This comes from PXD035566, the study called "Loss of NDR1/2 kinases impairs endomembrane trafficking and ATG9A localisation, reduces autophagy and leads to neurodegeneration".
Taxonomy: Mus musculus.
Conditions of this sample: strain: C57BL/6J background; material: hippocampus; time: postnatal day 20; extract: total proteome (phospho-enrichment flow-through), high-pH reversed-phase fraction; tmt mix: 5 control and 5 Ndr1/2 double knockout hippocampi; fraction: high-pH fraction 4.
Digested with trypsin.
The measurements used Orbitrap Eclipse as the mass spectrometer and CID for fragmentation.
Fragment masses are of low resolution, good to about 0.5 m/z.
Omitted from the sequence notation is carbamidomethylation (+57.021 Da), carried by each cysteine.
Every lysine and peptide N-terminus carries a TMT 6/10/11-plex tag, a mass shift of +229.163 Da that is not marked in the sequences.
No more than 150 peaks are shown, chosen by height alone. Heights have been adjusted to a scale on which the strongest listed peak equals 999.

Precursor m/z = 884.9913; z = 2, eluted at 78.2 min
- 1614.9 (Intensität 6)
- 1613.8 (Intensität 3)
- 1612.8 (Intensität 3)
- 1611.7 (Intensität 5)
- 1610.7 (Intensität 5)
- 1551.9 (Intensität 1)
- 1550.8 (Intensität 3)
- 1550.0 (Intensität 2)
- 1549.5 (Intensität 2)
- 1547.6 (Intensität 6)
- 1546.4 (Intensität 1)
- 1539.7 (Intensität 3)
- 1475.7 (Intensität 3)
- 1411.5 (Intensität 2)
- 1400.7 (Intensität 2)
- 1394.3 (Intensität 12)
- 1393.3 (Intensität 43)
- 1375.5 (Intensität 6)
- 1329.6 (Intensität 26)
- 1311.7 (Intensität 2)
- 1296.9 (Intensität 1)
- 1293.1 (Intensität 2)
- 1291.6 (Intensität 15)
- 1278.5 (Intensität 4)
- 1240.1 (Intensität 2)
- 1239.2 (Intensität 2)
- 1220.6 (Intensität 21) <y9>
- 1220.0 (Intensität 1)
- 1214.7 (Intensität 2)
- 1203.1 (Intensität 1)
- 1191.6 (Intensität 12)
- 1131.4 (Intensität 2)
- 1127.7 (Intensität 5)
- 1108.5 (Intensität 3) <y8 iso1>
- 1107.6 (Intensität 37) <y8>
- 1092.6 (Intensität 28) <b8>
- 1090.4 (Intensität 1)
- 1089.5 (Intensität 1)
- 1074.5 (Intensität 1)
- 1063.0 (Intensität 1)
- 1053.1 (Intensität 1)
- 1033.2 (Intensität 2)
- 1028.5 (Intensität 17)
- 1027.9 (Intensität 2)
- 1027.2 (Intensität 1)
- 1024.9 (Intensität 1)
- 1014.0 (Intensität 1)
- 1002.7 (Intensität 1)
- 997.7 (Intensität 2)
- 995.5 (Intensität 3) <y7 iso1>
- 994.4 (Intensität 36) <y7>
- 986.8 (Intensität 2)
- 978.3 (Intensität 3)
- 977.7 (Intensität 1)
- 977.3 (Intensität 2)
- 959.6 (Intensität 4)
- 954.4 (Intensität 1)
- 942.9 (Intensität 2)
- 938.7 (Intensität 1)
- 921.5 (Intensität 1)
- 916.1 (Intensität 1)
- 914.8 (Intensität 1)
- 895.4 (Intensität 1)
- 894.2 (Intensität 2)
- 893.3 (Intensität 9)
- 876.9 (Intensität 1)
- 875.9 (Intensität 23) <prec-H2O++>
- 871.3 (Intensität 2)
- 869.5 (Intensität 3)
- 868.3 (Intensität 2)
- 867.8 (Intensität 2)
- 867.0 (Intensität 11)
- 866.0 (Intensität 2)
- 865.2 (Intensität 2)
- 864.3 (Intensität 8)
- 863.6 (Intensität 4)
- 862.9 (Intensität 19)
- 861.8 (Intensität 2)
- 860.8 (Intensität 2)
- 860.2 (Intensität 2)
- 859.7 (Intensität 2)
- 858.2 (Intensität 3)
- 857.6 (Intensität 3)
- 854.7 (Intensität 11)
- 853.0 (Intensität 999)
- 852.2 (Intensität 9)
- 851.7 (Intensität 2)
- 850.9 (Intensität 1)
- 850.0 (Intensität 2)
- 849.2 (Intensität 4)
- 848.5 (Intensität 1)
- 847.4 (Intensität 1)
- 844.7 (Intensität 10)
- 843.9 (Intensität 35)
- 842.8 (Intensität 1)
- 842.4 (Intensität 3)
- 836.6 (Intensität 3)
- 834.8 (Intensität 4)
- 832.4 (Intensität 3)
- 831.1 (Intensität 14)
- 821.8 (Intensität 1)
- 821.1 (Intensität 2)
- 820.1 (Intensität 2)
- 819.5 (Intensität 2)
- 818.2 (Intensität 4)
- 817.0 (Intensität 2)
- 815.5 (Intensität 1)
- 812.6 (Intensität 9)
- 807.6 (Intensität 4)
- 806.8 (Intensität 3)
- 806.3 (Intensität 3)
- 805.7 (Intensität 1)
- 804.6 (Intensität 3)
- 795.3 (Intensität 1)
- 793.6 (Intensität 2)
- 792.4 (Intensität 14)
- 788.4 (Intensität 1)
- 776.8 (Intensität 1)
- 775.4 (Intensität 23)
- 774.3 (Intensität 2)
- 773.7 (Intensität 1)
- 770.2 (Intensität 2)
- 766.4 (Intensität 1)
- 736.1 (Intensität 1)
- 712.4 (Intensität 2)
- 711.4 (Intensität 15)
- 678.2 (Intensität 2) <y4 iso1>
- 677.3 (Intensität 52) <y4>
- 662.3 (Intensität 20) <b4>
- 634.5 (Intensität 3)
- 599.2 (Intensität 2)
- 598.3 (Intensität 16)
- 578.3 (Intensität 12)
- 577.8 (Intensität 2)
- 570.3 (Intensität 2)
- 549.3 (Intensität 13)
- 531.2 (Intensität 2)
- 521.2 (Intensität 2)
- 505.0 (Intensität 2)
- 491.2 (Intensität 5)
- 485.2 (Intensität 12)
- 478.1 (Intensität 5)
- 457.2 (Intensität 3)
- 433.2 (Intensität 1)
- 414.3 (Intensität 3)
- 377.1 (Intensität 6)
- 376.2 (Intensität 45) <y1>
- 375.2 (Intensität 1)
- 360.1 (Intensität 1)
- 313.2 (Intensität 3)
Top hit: M[+15.9949]TAILTTDVSDK, probability 0.99
Backbone bonds with an ion: 5 of 11 | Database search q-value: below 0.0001 | Organism: Mus musculus | Precursor neutral mass: 1767.968 Da | Stretches of unproven order: M1-A3, T6-D8, V9-D11